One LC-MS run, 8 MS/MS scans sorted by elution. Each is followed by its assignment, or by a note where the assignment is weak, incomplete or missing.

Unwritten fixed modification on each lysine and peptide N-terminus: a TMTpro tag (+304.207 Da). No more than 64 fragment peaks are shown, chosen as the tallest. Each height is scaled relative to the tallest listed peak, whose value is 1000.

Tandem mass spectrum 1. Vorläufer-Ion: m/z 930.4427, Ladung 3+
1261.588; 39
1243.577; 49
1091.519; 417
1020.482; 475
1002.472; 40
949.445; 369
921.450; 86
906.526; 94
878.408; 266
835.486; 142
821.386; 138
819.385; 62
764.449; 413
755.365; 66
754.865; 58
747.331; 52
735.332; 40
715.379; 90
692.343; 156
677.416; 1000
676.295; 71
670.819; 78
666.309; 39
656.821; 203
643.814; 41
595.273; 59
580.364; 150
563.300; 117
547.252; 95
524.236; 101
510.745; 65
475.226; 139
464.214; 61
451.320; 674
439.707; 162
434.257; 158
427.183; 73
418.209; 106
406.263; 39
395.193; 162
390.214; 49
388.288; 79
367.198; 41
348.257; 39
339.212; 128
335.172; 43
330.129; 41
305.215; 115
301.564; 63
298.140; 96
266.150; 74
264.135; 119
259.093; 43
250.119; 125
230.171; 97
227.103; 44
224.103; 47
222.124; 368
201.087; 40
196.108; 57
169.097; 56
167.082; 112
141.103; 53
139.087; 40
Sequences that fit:
#1 EEEEGAAATS[+79.9663]PPAEEAASPEK as its M+1 isotope 90%
#2 EEEEGAAAT[+79.9663]SPPAEEAASPEK as its M+1 isotope 5%
These differ only in where the modification sits.
Matched peaks, assuming the first:
141.10	PA-CO internal
169.10	PA internal
201.09	AE internal
227.10	PE internal
259.09	EE internal
266.15	PPA internal
298.14	PAE internal
305.22	cleaved tag
330.13	AEE internal
339.21	y3++
395.19	PPAE internal
406.26	a1+
427.18	PAEE internal
434.26	b1+
451.32	y1+
524.24	PPAEE internal
563.30	b2+
580.36	y2+
595.27	PPAEEA internal
677.42	y3+
692.34	b3+
715.38	y11++
764.45	y4+
821.39	b4+
835.49	y5+
878.41	b5+
906.53	y6+
921.45	a6+
949.45	b6+
1002.47	b7-H2O+
1020.48	b7+
1091.52	b8+
1261.59	b10-H3PO4+

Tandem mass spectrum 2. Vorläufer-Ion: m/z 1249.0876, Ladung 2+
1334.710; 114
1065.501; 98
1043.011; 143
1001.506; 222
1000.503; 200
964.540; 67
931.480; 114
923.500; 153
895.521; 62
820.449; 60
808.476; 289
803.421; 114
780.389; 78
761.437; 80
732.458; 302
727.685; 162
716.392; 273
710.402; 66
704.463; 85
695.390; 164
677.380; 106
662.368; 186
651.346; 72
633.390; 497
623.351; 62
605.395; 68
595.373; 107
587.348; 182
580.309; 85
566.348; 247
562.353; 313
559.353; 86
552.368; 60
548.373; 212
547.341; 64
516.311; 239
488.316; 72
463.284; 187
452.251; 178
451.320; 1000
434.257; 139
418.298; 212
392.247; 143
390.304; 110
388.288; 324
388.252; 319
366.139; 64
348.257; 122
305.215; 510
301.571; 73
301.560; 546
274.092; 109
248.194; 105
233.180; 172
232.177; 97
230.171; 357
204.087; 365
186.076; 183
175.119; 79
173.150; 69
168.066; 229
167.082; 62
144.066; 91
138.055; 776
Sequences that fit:
#1 M[+15.9949]QAES[+79.9663]Q[+0.9840]SPTNVDLEDK 75%
#2 M[+15.9949]QAESQS[+79.9663]PTNVDLEDK as its M+1 isotope 5%
#3 M[+15.9949]QAES[+79.9663]QSPTNVDLEDK as its M+1 isotope 5%
Matched peaks, assuming the first:
305.22	cleaved tag
451.32	y1+
452.25	b1+
516.31	b2-CH4SO+
566.35	y2+
580.31	b2+
587.35	b3-CH4SO+
623.35	a3+
651.35	b3+
677.38	y3-H2O+
695.39	y3+
716.39	b4-CH4SO+
780.39	b4+
808.48	y4+
923.50	y5+
1334.71	y9+

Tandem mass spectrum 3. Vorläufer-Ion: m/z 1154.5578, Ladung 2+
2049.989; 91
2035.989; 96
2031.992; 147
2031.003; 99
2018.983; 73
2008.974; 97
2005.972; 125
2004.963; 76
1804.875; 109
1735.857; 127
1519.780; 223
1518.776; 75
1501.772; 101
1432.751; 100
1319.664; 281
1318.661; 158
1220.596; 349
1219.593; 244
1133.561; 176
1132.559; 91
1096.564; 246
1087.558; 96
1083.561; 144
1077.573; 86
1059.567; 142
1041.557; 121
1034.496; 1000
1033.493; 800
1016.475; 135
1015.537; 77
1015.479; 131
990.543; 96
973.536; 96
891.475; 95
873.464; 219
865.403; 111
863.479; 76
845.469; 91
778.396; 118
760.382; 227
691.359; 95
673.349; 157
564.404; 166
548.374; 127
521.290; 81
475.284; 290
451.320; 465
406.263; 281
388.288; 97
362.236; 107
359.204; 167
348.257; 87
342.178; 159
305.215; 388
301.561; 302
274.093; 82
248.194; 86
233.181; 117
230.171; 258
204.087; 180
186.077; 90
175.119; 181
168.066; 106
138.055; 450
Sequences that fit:
#1 TS[+79.9663]SESIVSVPASSTSGSPSR as its M+1 isotope 75%
#2 TSS[+79.9663]ESIVSVPASSTSGSPSR as its M+1 isotope 20%
These differ only in where the modification sits.
Matched peaks, assuming the first:
175.12	y1+
305.22	cleaved tag
342.18	y3-NH3+
359.20	y3+
406.26	b1+
475.28	b2-H3PO4+
691.36	b4-H3PO4+
778.40	b5-H3PO4+
865.40	y9+
891.48	b6-H3PO4+
990.54	b7-H3PO4+
1015.48	y11-H2O+
1016.48	y11-NH3+
1033.49	y11+
1034.50	y11+ isotope
1077.57	b8-H3PO4+
1132.56	y12+
1133.56	y12+ isotope
1219.59	y13+
1220.60	y13+ isotope
1318.66	y14+
1319.66	y14+ isotope
1518.78	y16+
1519.78	y16+ isotope

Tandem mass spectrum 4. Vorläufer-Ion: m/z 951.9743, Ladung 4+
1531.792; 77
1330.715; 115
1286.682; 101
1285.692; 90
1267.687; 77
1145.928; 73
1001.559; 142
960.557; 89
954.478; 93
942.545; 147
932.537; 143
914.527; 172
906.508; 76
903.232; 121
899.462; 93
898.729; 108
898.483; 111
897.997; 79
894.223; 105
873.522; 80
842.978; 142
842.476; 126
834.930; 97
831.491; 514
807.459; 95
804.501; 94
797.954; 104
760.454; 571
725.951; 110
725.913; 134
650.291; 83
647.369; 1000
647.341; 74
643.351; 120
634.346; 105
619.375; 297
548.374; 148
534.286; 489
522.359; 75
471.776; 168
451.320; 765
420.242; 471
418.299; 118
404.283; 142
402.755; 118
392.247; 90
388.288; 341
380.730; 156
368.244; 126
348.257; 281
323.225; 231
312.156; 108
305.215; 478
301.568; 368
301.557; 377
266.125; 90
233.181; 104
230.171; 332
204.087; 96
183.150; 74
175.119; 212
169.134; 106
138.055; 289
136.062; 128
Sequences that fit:
#1 DNIIATSPVDSNHQQATLLSHTSS[+79.9663]S[+79.9663]QRK as its M+1 isotope 30%
#2 DNIIATSPVDSNHQQATLLSHT[+79.9663]SSS[+79.9663]QRK as its M+1 isotope 20%
#3 DNIIATSPVDSNHQQATLLS[+79.9663]HTSSS[+79.9663]QRK as its M+1 isotope 20%
#4 DNIIATSPVDSNHQQATLLSHTS[+79.9663]SS[+79.9663]QRK as its M+1 isotope 10%
#5 another sequence or form 20%
These differ only in where the modification sits.
Matched peaks, assuming the first:
266.13	HQ internal
305.22	cleaved tag
312.16	PVD internal
368.24	y3++
392.25	a1+
402.76	y4-H3PO4++
420.24	b1+
451.32	y1+
534.29	b2+
619.38	a3+
647.37	b3+
650.29	PVDSNH internal
760.45	b4+
804.50	y4-H3PO4+
831.49	b5+
834.93	b13++
914.53	b6-H2O+
932.54	b6+
954.48	b15-NH3++
1001.56	b7-H2O+
1330.72	b10+
1531.79	b12+

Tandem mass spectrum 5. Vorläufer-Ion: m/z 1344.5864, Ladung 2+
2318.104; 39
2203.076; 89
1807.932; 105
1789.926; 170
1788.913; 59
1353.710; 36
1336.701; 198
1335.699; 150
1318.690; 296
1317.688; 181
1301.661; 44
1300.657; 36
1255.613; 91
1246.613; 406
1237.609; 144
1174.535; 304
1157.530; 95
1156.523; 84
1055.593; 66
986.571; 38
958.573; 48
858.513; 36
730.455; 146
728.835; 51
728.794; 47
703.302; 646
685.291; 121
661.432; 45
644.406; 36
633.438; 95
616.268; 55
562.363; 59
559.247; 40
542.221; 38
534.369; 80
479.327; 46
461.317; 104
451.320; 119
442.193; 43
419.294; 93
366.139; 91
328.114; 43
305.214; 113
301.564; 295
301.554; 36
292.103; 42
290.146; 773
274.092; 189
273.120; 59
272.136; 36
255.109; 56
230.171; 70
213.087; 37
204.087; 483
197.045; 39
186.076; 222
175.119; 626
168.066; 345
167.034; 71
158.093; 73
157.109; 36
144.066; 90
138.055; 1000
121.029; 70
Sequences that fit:
#1 RTVS[+79.9663]QQSFDGVS[+79.9663]LDSGGPDDR as its M+1 isotope 80%
#2 RTVS[+79.9663]QQS[+79.9663]FDGVSLDSGGPDDR as its M+1 isotope 15%
These differ only in where the modification sits.
Matched peaks, assuming the first:
157.11	y1-H2O+
158.09	y1-NH3+
175.12	y1+
272.14	y2-H2O+
273.12	y2-NH3+
290.15	y2+
305.21	cleaved tag
328.11	PDD internal
461.32	b1+
534.37	a2+
542.22	y5-NH3+
559.25	y5+
562.36	b2+
616.27	y6+
633.44	a3+
644.41	b3-NH3+
661.43	b3+
685.29	y7-H2O+
703.30	y7+
730.46	b4-H3PO4+
858.51	b5-H3PO4+
986.57	b6-H3PO4+
1156.52	y12-H3PO4+
1157.53	y12-H3PO4+ isotope
1335.70	b9-H3PO4+
1336.70	b9-H3PO4+ isotope

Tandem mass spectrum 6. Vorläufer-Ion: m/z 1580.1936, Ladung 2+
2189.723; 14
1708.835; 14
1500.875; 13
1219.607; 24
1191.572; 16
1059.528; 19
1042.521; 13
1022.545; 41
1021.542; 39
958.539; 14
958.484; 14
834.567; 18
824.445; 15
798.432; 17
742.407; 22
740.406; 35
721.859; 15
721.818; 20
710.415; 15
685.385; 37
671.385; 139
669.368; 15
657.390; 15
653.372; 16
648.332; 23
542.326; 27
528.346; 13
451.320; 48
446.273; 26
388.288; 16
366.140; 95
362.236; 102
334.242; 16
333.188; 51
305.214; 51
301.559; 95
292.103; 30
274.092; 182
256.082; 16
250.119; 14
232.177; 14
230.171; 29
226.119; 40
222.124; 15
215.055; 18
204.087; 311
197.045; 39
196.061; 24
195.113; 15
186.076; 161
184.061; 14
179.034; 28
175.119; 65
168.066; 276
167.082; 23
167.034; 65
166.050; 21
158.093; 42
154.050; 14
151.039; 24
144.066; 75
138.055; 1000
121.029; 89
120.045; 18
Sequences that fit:
#1 GPPEGSETM[+15.9949]PYIDES[+79.9663]PTMS[+79.9663]PQLSAR as its M+2 isotope 70%
#2 GPPEGSETM[+15.9949]PY[+79.9663]IDESPTMS[+79.9663]PQLSAR as its M+2 isotope 10%
#3 GPPEGSETM[+15.9949]PYIDESPT[+79.9663]MS[+79.9663]PQLSAR as its M+2 isotope 10%
#4 another sequence or form 10%
These differ only in where the modification sits.
Matched peaks, assuming the first:
158.09	y1-NH3+
175.12	y1+
305.21	cleaved tag
333.19	y3+
334.24	a1+
362.24	b1+
446.27	y4+
528.35	a3+
653.37	y6-H2O+
657.39	a4+
671.39	y6+
685.39	b4+
740.41	y7-H3PO4+
742.41	b5+
958.48	b7+
1059.53	b8+

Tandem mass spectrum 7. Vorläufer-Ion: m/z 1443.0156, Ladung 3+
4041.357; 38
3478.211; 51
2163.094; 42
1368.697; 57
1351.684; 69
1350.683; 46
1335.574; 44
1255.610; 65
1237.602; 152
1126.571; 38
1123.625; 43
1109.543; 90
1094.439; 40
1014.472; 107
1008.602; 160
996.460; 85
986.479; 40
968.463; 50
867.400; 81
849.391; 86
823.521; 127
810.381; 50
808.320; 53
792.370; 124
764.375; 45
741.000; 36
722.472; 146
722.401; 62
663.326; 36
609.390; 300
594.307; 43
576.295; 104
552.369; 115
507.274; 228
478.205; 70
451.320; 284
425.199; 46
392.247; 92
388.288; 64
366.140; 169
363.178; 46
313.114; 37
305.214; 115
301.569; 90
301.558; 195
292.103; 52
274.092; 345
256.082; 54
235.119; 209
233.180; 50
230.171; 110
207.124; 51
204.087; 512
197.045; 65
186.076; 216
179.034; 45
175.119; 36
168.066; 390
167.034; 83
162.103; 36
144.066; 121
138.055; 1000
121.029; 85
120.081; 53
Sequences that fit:
#1 SDSS[+79.9663]EGFLQLPHQDSQDSSSVGSNSLEDGQTLGTK as its M+1 isotope 15%
#2 SDSSEGFLQLPHQDSQDSSSVGSNS[+79.9663]LEDGQTLGTK as its M+1 isotope 15%
#3 SDSSEGFLQLPHQDS[+79.9663]QDSSSVGSNSLEDGQTLGTK as its M+1 isotope 15%
#4 SDSSEGFLQLPHQDSQDSSSVGS[+79.9663]NSLEDGQTLGTK as its M+1 isotope 15%
#5 another sequence or form 40%
These differ only in where the modification sits.
Matched peaks, assuming the first:
120.08	immonium F
305.21	cleaved tag
363.18	PHQ internal
392.25	b1+
451.32	y1+
478.21	PHQD internal
507.27	b2+
552.37	y2+
576.30	b3-H2O+
594.31	b3+
609.39	y3+
663.33	b4-H3PO4+
722.47	y4+
792.37	b5-H3PO4+
823.52	y5+
849.39	b6-H3PO4+
996.46	b7-H3PO4+
1008.60	y7+
1094.44	b7+
1109.54	b8-H3PO4+
1123.63	y8+
1237.60	b9-H3PO4+
1335.57	b9+
1350.68	b10-H3PO4+
1351.68	b10-H3PO4+ isotope

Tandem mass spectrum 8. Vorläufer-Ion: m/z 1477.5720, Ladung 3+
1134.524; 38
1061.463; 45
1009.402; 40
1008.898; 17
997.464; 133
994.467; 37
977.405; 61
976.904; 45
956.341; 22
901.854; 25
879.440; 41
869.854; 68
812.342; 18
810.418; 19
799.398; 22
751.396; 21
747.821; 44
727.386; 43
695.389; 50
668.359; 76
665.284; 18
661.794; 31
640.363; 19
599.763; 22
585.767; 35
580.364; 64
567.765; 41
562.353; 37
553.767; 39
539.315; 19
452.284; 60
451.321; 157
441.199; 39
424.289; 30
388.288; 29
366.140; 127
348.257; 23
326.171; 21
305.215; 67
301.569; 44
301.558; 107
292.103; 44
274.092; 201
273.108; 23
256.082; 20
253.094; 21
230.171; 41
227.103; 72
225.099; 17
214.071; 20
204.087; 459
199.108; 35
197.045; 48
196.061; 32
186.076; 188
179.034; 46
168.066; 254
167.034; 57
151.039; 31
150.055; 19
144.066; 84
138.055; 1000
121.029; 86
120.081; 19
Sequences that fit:
#1 FSEMM[+15.9949]DHMGGDEDVDLPEVDGADDDS[+79.9663]QDS[+79.9663]DDEK as its M+1 isotope 80%
#2 another sequence or form 20%
Matched peaks:
120.08	immonium F
305.22	cleaved tag
424.29	a1+
451.32	y1+
452.28	b1+
539.32	b2+
562.35	y2-H2O+
580.36	y2+
599.76	b7++
640.36	a3+
665.28	b8++
668.36	b3+
695.39	y3+
799.40	b4+
810.42	y4+
879.44	y5-H3PO4+
901.85	b13++
994.47	y6-H3PO4+
997.46	b6-CH4SO+
1008.90	b15++
1009.40	b15++ isotope
1061.46	b6+
1134.52	b7-CH4SO+

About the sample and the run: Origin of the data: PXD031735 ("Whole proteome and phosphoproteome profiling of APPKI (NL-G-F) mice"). Sample from Mus musculus. Brain proteome and phosphoproteome of APP knock-in (NL-G-F) mice were profiled with TMT labelling and compared with wild type controls to understand molecular changes in amyloid pathology. Experimental condition: material: brain. The digestion used trypsin. Fragmentation: HCD; instrument: Q Exactive HF.